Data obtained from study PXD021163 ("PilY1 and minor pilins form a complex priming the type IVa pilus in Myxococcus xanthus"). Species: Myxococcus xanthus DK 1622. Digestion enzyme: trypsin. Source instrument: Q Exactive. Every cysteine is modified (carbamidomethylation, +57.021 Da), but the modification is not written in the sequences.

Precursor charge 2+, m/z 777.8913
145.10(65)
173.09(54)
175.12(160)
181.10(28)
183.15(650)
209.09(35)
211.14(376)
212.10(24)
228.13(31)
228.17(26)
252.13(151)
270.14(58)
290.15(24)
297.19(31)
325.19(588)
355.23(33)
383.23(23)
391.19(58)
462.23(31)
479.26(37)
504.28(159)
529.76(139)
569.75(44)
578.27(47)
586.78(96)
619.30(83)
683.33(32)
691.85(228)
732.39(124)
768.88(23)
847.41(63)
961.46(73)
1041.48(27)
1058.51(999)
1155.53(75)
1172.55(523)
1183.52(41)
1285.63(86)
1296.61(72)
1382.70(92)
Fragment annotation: y9 1058.51; int. PI-CO 183.15; int. PIN 325.19; y10 1172.55; int. PI 211.14; y12²⁺ 691.85; y1 175.12; y4 504.28; b3-H2O 252.13; y9²⁺ 529.76; y6 732.39; y10²⁺ 586.78; y12 1382.70; y11 1285.63; y5 619.30; y10-NH3 1155.53; y8 961.46; a2 145.10; y7 847.41; b3 270.14; y3 391.19; b2 173.09; y10-NH3²⁺ 578.27; b5-H2O 479.26; a4 355.23; y12-NH3²⁺ 683.33; int. IN 228.13; y9-NH3 1041.48; int. NP 212.10; y2 290.15; b4 383.23; precursor-H2O²⁺ 768.88
Putative peptide: ATPINPNDLDLTDR (0.99)
Chemical formula: C65H107N19O25
Precursor error: -0.3 ppm
Cleavages seen: 12 of 13
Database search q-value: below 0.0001
Precursor neutral mass: 1553.768 Da
Order not fixed by the main ion series: A1-T2